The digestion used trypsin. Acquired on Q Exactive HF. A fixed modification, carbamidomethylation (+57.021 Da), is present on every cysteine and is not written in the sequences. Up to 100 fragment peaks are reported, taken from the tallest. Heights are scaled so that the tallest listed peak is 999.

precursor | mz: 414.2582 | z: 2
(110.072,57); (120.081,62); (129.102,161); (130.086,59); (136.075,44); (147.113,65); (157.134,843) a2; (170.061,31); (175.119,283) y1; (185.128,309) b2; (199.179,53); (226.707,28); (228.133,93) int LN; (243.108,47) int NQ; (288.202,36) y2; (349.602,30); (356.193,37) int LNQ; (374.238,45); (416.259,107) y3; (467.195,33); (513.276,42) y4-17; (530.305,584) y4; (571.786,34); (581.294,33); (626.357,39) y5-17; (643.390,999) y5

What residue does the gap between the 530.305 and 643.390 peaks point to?
The difference is 113.085, which corresponds to leucine or isoleucine (L/I), residue mass 113.084.

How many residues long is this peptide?
7 amino acid residues.

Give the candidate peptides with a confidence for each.
ALLNQLR (0.99)

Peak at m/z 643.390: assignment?
Peak at m/z 643.390, assigned y5: the last 5 residues (LNQLR), charge 1+.